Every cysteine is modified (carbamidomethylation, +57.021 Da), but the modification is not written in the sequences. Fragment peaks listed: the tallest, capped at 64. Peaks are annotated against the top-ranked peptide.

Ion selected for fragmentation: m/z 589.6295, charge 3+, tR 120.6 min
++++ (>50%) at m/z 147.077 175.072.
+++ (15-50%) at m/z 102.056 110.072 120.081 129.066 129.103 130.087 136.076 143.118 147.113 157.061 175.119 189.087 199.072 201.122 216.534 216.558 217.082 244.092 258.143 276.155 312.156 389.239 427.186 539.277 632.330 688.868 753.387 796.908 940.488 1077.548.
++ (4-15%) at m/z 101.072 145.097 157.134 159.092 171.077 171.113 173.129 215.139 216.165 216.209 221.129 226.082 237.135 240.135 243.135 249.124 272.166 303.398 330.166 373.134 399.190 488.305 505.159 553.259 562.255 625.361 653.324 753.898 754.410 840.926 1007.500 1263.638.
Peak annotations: [(147.113, "y1"), (276.155, "y2"), (389.239, "y3"), (488.305, "y4"), (625.361, "y5"), (754.410, "y6"), (940.488, "y7"), (1077.548, "y8"), (539.277, "y8++"), (1263.638, "y10"), (632.330, "y10++"), (688.868, "y11++"), (753.387, "y12++"), (796.908, "y13++"), (175.072, "b2"), (129.103, "y1-H2O"), (130.087, "y1-NH3"), (258.143, "y2-H2O"), (157.061, "b2-H2O"), (244.092, "b3-H2O"), (373.134, "b4-H2O"), (147.077, "a2"), (173.129, "internal IS-CO"), (189.087, "internal SE-CO"), (199.072, "internal SE-H2O"), (201.122, "internal IS"), (215.139, "internal EI-CO"), (217.082, "internal SE"), (237.135, "internal VH"), (243.135, "internal EI"), (312.156, "internal SEI-H2O"), (330.166, "internal SEI"), (102.056, "imm. E"), (110.072, "imm. H"), (159.092, "imm. W")]
Assignment: SSSEISVHWEHVLEK
Estimated probability: 99%
PTMs: none; Elemental formula: C78H119N21O26; Error: +1.8 ppm; Share of listed intensity explained: 64%; Backbone bonds with an ion: 12 of 14; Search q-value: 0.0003; From protein: Contactin-1 (CNTN1, Q12860); Protein positions: 821-835; Organism: Homo sapiens; Specificity: one end was not made by the enzyme

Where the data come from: The specimen is from Homo sapiens. The sample: material: brain tissue; clinical group: idiopathic Parkinson's disease. Proteolysis was carried out with trypsin. Data were collected with HCD fragmentation on Q Exactive HF.